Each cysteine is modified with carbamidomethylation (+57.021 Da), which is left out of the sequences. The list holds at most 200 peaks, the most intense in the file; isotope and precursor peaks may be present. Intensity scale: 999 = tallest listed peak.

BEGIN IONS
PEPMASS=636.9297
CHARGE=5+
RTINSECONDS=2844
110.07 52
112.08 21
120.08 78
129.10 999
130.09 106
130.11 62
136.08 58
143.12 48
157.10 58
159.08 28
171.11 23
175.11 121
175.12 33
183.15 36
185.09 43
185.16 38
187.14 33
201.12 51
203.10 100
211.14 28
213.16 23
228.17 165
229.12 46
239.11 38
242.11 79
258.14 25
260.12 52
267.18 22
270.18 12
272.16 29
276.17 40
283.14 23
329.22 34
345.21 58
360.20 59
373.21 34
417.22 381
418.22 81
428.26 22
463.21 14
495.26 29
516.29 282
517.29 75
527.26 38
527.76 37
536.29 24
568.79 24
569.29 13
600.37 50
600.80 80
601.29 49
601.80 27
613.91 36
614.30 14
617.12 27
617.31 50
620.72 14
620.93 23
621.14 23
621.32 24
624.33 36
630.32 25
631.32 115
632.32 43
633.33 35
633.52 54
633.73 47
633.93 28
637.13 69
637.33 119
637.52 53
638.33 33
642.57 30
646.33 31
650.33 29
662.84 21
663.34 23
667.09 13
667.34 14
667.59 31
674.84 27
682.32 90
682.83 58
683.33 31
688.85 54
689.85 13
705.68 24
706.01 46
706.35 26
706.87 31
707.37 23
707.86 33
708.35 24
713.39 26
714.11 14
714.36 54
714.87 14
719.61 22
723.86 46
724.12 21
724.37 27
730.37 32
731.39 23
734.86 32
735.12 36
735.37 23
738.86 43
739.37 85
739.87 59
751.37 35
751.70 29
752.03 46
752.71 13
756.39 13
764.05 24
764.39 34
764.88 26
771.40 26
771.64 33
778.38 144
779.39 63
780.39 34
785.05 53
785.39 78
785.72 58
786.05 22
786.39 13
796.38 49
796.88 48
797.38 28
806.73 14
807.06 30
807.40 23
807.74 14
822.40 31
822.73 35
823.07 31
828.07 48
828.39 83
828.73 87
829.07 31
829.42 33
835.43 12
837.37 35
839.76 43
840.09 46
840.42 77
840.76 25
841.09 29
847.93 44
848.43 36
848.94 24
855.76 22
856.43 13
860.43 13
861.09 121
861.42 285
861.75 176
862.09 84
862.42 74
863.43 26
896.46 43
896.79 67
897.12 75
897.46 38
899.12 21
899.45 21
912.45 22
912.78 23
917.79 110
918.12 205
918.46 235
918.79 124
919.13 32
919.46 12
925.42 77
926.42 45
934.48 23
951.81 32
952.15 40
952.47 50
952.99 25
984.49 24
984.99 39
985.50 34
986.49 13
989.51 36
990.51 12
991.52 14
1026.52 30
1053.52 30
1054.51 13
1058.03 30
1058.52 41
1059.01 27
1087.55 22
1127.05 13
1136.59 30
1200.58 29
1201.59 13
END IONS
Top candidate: VKTTGIVETHFTFKDLYFKM[+15.9949]FDVGGQR, 99%
PTMs: oxidation on M20; Calculated mass: 3179.6114 Da; Precursor error: +0.2 ppm; From protein: Guanine nucleotide-binding protein G(i) subunit alpha-3 (GNAI3, P08754); Location: 179-205; Precursor neutral mass: 3179.612 Da; Residues whose order the peaks leave open: G5-I6, V7-E8, T12-F13, G25-Q26
Assigned peaks:
* 110.07 = immonium H
* 120.08 = immonium F
* 136.08 = immonium Y
* 175.12 = y1
* 211.14 = b2-17
* 228.17 = b2
* 242.11 = internal TTG-18
* 260.12 = internal TTG
* 270.18 = internal GIV
* 272.16 = internal TGI
* 329.22 = b3
* 360.20 = y3
* 373.21 = internal TTGI
* 417.22 = y4
* 418.22 = y4 M+1
* 463.21 = y8^2
* 495.26 = y9-64^2
* 516.29 = y5
* 517.29 = y5 M+1
* 527.26 = y9^2
* 527.76 = y9^2 M+1
* 568.79 = y10-64^2
* 569.29 = y10-64^2 M+1
* 600.37 = b6
* 600.80 = y10^2
* 601.29 = y10^2 M+1
* 617.12 = y26^5
* 617.31 = y26^5 M+1
* 631.32 = y6
* 632.32 = y6 M+1
* 633.33 = y6 M+2
* 633.52 = p-17^5
* 633.73 = p-17^5 M+1
* 633.93 = p-17^5 M+2
* 682.32 = y11^2
* 682.83 = y11^2 M+1
* 683.33 = y11^2 M+2
* 705.68 = y17^3
* 706.01 = y17^3 M+1
* 706.35 = y17^3 M+2
* 706.87 = y12-64^2
* 707.37 = y12-64^2 M+1
* 707.86 = y12-64^2 M+2
* 731.39 = b13^2
* 738.86 = y12^2
* 751.37 = y18^3
* 751.70 = y18^3 M+1
* 752.03 = y18^3 M+2
* 764.39 = y13-64^2
* 764.88 = y13-64^2 M+1
* 778.38 = y7
* 779.39 = y7 M+1
* 780.39 = y7 M+2
* 785.05 = y19^3
* 785.39 = y19^3 M+1
* 785.72 = y19^3 M+2
* 786.05 = y19^3 M+3
* 796.38 = y13^2
* 796.88 = y13^2 M+1
* 797.38 = y13^2 M+2
* 860.43 = y14^2
* 861.09 = y21^3
* 861.42 = y8-64
* 862.42 = y8-64 M+1
* 863.43 = y8-64 M+2
* 917.79 = y23^3
* 918.12 = y23^3 M+1
* 918.46 = y23^3 M+2
* 918.79 = y23^3 M+3
* 925.42 = y8
* 926.42 = y8 M+1
* 984.49 = y16^2
* 984.99 = y16^2 M+1
* 985.50 = y16^2 M+2
* 989.51 = y9-64
* 1053.52 = y9
* 1058.03 = y17^2
* 1058.52 = y17^2 M+1
* 1059.01 = y17^2 M+2
* 1136.59 = y10-64
* 1200.58 = y10
* 1201.59 = y10 M+1

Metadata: The sample derives from Homo sapiens. Digestion: trypsin. MS2 fragmentation method: HCD.